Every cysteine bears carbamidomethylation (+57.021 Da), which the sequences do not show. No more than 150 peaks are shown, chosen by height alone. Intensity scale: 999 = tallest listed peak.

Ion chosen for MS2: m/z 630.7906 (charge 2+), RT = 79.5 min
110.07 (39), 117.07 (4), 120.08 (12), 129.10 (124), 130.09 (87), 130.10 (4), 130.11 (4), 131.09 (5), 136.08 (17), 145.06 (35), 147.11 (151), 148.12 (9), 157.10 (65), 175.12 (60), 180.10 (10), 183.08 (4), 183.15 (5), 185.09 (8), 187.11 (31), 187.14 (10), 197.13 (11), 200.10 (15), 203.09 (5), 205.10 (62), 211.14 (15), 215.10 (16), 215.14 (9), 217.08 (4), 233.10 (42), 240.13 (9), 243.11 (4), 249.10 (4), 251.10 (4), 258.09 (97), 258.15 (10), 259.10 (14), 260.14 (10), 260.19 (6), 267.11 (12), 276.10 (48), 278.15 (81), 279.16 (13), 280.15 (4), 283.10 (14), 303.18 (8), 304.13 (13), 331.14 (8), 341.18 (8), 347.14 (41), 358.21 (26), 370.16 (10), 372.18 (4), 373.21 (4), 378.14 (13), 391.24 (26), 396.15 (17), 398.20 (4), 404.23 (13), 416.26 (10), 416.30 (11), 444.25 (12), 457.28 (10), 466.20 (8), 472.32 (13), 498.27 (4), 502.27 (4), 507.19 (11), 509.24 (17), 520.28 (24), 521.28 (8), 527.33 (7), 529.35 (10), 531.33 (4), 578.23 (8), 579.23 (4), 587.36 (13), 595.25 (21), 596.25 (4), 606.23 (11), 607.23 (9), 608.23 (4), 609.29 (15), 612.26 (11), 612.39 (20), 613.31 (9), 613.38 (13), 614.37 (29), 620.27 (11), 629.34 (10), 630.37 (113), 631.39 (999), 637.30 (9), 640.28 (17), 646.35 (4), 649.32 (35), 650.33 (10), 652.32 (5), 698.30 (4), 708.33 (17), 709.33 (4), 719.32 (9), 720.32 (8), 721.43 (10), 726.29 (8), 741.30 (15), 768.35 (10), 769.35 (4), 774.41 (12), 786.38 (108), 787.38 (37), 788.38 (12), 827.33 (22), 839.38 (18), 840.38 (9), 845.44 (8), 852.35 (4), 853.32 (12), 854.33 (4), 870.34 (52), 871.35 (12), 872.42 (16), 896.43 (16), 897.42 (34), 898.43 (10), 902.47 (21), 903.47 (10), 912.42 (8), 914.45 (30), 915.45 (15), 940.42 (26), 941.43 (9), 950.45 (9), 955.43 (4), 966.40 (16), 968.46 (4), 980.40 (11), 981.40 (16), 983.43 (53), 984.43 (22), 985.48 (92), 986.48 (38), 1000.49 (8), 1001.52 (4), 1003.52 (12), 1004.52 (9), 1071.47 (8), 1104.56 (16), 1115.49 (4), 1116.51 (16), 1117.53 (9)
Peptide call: [+43.0058]-TMAQHEELMK
Match confidence: 0.99
Runners-up: n/a
Modifications: carbamylation on the N-terminus
Formula: C51H85N15O18S2
Mass error: +2.2 ppm
Cleavages seen: 9 of 9
Source protein: Nucleoprotein TPR (TPR, P12270)
Position in protein: 1255-1264
Observed mass: 1259.567 Da
Ion assignments:
ion	m/z
y1	147.11
y1-H2O	129.10
y6	786.38
b2-H2O	258.09
y8	985.48
y1-NH3	130.09
y2	278.15
b8	983.43
b7	870.34
b2	276.10
b3	347.14
Imm-H	110.07
y8 isotope	986.48
y6 isotope	787.38
b1	145.06
y5	649.32
y7-NH3	897.42
y7	914.45
y3	391.24
y4	520.28
b8 isotope	984.43
internal HEE	396.15
internal HEEL	509.24
b8-NH3	966.40
y9	1116.51
y7-H2O	896.43
internal AQ	200.10
b6	741.30
y7 isotope	915.45
b2-H2O isotope	259.10
y2 isotope	279.16
internal HEE-H2O	378.14
b7-NH3	853.32
internal HE	267.11
y6 2nd isotope	788.38
b7 isotope	871.35
b5	612.26
y7-NH3 isotope	898.43
y2-H2O	260.14
y5 isotope	650.33
y1 isotope	148.12
internal MAQ	331.14
internal AQHE	466.20
y4 isotope	521.28
y1-NH3 isotope	131.09
internal MA	203.09
a1	117.07
internal HE-H2O	249.10
a8	955.43
y4-H2O	502.27
b7-NH3 isotope	854.33
internal EEL	372.18
y8-NH3	968.46
y1-H2O isotope	130.11

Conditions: The sample material stems from Homo sapiens. Recorded for this sample: strain: HEK293T; material: cells; method: Q Exactive, data-dependent MS/MS. Digestion was done with trypsin. MS2 fragmentation method: HCD.